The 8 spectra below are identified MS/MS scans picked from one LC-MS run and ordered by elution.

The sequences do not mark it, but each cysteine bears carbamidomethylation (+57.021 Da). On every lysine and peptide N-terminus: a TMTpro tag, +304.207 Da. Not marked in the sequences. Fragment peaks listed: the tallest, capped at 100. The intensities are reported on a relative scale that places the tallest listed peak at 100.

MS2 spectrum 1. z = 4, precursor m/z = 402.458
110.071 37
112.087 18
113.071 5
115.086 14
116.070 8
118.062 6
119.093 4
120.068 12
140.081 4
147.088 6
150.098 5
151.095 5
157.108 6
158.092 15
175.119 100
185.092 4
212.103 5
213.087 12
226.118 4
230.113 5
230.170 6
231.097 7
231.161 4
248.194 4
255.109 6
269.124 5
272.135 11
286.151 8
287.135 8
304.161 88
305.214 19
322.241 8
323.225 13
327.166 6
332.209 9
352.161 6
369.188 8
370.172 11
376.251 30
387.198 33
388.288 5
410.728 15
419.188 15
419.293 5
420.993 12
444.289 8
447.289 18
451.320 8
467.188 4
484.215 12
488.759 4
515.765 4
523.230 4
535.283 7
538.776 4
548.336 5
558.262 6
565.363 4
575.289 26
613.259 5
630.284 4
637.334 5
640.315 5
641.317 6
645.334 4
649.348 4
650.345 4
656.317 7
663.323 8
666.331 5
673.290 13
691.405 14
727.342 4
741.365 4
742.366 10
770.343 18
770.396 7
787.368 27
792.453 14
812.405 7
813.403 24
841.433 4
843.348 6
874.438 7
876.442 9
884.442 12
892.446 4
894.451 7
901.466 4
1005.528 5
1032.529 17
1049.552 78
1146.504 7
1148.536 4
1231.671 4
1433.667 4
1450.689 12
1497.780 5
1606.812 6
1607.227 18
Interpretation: RTEEPDRDER
Confidence: confident
Alternatives: none
Mods: only the fixed ones
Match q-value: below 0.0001
Stretches of unproven order: P5-D6
Annotated peaks: 175.119 y1, 304.161 y2, 787.368 y6, 575.289 y4, 305.214 tag ion, 112.087 imm(R-NH3), 770.343 y6-NH3, 1032.529 b6, 410.728 b4++, 158.092 y1-NH3, 419.188 y3, 691.405 b3, 673.290 y5-NH3, 484.215 int(PDRD), 287.135 y2-NH3, 369.188 int(PDR), 286.151 y2-H2O, 1146.504 y9, 558.262 y4-NH3, 1606.812 precursor, 157.108 y1-H2O, 613.259 int(PDRDE), 231.161 b1++, 523.230 y8++

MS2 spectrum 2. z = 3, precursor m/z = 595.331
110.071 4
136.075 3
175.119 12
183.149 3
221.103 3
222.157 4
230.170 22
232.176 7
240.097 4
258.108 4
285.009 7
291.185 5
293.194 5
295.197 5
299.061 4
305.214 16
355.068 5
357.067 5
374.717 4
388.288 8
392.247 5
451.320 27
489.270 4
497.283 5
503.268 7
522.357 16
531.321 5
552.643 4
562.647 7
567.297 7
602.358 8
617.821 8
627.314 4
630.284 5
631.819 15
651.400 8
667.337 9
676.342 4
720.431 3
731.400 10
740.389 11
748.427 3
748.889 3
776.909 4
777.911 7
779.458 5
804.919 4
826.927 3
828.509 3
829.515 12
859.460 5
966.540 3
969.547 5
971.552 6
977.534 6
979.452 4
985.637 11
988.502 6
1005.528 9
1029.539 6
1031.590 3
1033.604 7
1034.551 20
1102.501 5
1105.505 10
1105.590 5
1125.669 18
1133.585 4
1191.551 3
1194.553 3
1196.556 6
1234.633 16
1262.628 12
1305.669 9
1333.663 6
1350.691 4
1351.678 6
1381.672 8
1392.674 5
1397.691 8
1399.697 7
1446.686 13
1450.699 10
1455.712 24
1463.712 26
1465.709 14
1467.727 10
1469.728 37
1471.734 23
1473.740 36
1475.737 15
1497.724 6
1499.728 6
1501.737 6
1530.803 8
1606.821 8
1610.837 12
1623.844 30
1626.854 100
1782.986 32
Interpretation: SRAEQEQEAK
Confidence: confident
Alternatives: none
Mods: only the fixed ones
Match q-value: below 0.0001
Stretches of unproven order: R2-E4, Q5-E6
Annotated peaks: 451.320 y1, 522.357 y2, 305.214 tag ion, 1234.633 a8, 631.819 b8++, 1262.628 b8, 731.400 b4-NH3, 1305.669 a9, 667.337 b9++, 1005.528 b6, 651.400 y3, 602.358 b3-NH3, 567.297 b7++, 503.268 b6++, 988.502 b6-NH3, 977.534 a6, 1333.663 b9, 1105.590 a7, 859.460 b5-NH3, 392.247 b1, 531.321 b2-NH3, 779.458 y4, 374.717 b4++, 1133.585 b7, 720.431 a4, 748.427 b4

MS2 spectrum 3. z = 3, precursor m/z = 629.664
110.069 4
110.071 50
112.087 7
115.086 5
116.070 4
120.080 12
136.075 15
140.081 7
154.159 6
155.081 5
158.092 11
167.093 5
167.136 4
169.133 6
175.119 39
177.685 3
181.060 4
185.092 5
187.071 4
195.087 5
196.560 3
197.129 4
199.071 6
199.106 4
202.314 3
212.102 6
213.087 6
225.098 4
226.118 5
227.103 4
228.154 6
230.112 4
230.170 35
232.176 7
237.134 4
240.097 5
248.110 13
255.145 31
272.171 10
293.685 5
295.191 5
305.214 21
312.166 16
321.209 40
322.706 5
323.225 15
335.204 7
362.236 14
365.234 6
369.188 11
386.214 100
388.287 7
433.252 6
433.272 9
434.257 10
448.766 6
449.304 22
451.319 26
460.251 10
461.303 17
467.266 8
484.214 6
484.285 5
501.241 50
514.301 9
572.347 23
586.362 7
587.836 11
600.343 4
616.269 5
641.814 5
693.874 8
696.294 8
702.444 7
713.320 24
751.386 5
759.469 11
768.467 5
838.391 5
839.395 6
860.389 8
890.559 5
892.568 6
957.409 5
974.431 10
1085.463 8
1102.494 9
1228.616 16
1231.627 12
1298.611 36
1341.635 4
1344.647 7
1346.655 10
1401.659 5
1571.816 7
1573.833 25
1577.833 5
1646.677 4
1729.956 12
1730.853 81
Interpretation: QRPVQNFPDDGGPR
Confidence: confident
Alternatives: none
Mods: only the fixed ones
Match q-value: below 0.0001
Stretches of unproven order: P3-V4
Annotated peaks: 386.214 y4, 501.241 y5, 175.119 y1, 1298.611 y12, 255.145 y2-NH3, 713.320 y7, 572.347 b2-NH3, 305.214 tag ion, 312.166 y3-NH3, 120.080 imm(F), 158.092 y1-NH3, 587.836 b7++, 369.188 y4-NH3, 272.171 y2, 974.431 y9, 1102.494 y10, 514.301 b6++, 433.272 b1, 860.389 y8, 693.874 b9++, 1085.463 y10-NH3, 696.294 y7-NH3, 335.204 b3-NH3++, 112.087 imm(R-NH3), 484.214 y5-NH3, 448.766 b5-NH3++, 212.102 int(GGP), 169.133 int(PV-CO), 213.087 int(PD), 616.269 y6, 957.409 y9-NH3, 768.467 b4-NH3, 751.386 b10++, 185.092 int(PD-CO), 155.081 int(GP), 295.191 b2++, 197.129 int(PV)

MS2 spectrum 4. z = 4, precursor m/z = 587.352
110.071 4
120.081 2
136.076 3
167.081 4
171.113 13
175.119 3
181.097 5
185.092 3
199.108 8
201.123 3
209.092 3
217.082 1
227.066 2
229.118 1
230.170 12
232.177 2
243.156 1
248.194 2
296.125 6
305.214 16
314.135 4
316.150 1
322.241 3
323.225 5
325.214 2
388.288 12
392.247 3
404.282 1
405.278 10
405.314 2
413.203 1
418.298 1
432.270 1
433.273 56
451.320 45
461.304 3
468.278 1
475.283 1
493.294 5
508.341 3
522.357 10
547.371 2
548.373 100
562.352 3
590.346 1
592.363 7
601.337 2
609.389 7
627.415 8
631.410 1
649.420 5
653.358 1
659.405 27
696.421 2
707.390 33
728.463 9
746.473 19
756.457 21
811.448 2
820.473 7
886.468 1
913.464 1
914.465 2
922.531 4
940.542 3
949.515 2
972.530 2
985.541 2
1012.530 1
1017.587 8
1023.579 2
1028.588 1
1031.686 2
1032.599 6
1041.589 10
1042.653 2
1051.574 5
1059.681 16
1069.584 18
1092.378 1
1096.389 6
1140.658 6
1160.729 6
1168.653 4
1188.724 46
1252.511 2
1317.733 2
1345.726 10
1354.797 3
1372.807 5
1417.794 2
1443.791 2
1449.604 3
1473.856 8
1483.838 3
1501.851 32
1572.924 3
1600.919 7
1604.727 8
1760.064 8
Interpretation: QPPKEPSEVPTPK
Confidence: confident
Alternatives: none
Mods: only the fixed ones
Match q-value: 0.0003
Stretches of unproven order: P2-K4, P6-S7
Annotated peaks: 548.373 y2, 433.273 b1, 1188.724 b5, 451.320 y1, 1501.851 b8, 659.405 int(PKE), 756.457 int(PPKE), 746.473 y4, 1059.681 b4, 305.214 tag ion, 171.113 int(PT-CO), 405.278 a1, 728.463 y4-H2O, 627.415 int(PPK), 1473.856 a8, 199.108 int(PT), 1600.919 b9, 296.125 int(EPS-H2O), 1160.729 a5, 1140.658 y8-H2O, 649.420 y3, 1372.807 b7, 181.097 int(PT-H2O), 314.135 int(EPS), 167.081 int(PS-H2O), 1354.797 b7-H2O, 201.123 int(EV-CO), 940.542 int(PPKEPS), 1483.838 b8-H2O, 185.092 int(PS), 1572.924 a9, 562.352 int(KE), 1031.686 a4, 972.530 int(PKEPSE), 325.214 y3++, 1042.653 b4-NH3, 631.410 y3-H2O, 413.203 int(PSEV), 217.082 int(SE), 316.150 int(SEV), 229.118 int(EV)

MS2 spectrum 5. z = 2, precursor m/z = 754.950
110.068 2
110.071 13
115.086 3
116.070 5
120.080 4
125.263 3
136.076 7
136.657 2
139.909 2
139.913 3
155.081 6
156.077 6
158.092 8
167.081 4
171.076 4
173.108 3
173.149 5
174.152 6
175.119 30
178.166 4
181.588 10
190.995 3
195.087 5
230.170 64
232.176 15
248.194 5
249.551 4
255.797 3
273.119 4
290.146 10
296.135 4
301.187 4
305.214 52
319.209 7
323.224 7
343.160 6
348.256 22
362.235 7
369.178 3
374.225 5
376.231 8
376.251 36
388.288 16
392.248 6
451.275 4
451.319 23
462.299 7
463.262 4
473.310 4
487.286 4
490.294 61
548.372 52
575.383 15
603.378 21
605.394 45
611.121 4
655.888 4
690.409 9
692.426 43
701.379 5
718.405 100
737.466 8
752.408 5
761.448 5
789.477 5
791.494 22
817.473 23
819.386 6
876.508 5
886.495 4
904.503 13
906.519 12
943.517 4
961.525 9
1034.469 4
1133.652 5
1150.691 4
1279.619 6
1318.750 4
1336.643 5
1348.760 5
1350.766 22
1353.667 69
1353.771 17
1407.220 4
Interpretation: ANIDVSGPK
Confidence: confident
Alternatives: none
Mods: only the fixed ones
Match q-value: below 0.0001
Stretches of unproven order: none
Annotated peaks: 718.405 b4, 490.294 b2, 305.214 tag ion, 548.372 y2, 605.394 y3, 692.426 y4, 376.251 b1, 451.319 y1, 817.473 b5, 791.494 y5, 348.256 a1, 603.378 b3, 575.383 a3, 904.503 b6, 906.519 y6, 961.525 b7, 690.409 a4, 462.299 a2, 343.160 int(NID), 155.081 int(GP), 789.477 a5, 876.508 a6, 701.379 b4-NH3, 1133.652 y8, 943.517 b7-H2O, 886.495 b6-H2O

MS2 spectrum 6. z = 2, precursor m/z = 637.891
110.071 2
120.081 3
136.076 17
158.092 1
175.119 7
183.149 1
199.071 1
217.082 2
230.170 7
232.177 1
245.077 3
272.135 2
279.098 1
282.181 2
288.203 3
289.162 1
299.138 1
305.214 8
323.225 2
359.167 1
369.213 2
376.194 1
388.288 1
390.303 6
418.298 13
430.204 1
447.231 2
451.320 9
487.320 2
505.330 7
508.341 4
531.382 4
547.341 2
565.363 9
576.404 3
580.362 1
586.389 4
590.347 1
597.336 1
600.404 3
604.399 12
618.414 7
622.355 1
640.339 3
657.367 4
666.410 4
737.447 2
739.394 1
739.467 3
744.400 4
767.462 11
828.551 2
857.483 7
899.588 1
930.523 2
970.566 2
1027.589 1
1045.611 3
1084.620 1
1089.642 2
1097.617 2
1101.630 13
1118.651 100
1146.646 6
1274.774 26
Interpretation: LLSPIASNR
Confidence: confident
Alternatives: none
Mods: only the fixed ones
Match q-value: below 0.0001
Stretches of unproven order: P4-I5
Annotated peaks: 1274.774 precursor, 418.298 b1, 305.214 tag ion, 618.414 b3, 857.483 y8, 175.119 y1, 390.303 a1, 657.367 y6, 744.400 y7, 531.382 b2, 600.404 b3-H2O, 640.339 y6-NH3, 272.135 y2-NH3, 828.551 b5, 447.231 y4, 430.204 y4-NH3, 359.167 y3-NH3, 376.194 y3, 899.588 b6, 158.092 y1-NH3, 289.162 y2

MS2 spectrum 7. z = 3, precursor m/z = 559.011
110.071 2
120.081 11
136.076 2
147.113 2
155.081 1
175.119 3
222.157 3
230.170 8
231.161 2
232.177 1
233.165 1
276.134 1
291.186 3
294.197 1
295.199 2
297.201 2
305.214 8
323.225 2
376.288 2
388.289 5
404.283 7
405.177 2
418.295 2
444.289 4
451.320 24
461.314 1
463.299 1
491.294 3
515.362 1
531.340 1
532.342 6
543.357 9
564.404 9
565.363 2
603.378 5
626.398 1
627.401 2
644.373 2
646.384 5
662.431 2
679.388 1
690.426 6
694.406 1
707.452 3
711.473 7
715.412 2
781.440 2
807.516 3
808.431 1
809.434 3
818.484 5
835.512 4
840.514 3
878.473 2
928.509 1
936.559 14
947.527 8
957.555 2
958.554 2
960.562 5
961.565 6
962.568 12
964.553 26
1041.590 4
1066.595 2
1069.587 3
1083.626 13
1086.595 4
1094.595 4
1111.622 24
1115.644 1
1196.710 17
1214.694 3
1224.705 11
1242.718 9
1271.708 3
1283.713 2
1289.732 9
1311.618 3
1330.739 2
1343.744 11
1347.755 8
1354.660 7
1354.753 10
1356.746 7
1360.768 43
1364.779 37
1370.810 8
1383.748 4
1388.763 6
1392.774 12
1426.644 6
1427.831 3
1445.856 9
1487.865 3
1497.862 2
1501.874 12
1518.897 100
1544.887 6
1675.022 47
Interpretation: RVFQEFIK
Confidence: confident
Alternatives: none
Mods: only the fixed ones
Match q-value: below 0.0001
Stretches of unproven order: none
Annotated peaks: 1675.022 precursor, 964.553 b5, 451.320 y1, 1111.622 b6, 1196.710 y7-H2O, 936.559 a5, 1083.626 a6, 1224.705 b7, 120.081 imm(F), 543.357 b2-NH3, 564.404 y2, 305.214 tag ion, 947.527 b5-NH3, 711.473 y3, 690.426 b3-NH3, 818.484 b4-NH3, 835.512 b4, 1094.595 b6-NH3, 707.452 b3, 807.516 a4, 840.514 y4, 405.177 int(FQE), 231.161 b1++, 461.314 b1, 1115.644 y6

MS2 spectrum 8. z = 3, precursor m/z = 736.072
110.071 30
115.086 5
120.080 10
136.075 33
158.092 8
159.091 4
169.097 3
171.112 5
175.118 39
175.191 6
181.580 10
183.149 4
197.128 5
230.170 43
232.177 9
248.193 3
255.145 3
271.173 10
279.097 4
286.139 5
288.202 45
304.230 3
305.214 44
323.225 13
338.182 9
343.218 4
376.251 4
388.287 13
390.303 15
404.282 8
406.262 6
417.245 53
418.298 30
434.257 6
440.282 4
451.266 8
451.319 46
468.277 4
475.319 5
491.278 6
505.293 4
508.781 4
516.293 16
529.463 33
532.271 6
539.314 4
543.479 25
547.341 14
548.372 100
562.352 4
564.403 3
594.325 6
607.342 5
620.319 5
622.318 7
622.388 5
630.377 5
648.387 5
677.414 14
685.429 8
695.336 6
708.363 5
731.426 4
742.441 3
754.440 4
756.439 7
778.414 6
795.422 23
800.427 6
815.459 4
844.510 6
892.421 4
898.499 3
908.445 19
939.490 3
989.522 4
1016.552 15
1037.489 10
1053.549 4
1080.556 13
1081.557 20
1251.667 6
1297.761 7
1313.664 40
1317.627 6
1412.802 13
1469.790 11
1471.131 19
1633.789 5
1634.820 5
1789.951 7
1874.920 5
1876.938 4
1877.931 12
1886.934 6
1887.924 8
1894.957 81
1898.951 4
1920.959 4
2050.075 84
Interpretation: LGFDKENVYDELR
Confidence: confident
Alternatives: none
Mods: only the fixed ones
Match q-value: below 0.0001
Stretches of unproven order: none
Annotated peaks: 417.245 y3, 288.202 y2, 305.214 tag ion, 175.118 y1, 136.075 imm(Y), 418.298 b1, 908.445 y7, 390.303 a1, 1016.552 b12++, 1412.802 b7, 1469.790 y9, 120.080 imm(F), 1037.489 y8, 271.173 y2-NH3, 158.092 y1-NH3, 756.439 b8++, 1789.951 b10, 695.336 y5, 532.271 y4, 622.388 b3, 475.319 b2
Likely interfering peptide: IETM(ox)LGDVAVAVHPK (3+), giving 451.319 y1, 547.341 b2, 548.372 y2, 648.387 b3, 685.429 y3, 795.422 b4, 1080.556 b7

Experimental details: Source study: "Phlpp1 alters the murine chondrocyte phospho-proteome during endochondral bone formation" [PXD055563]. Species: Mus musculus. Enzymatic digestion was performed using trypsin. Measured on Orbitrap Fusion Lumos.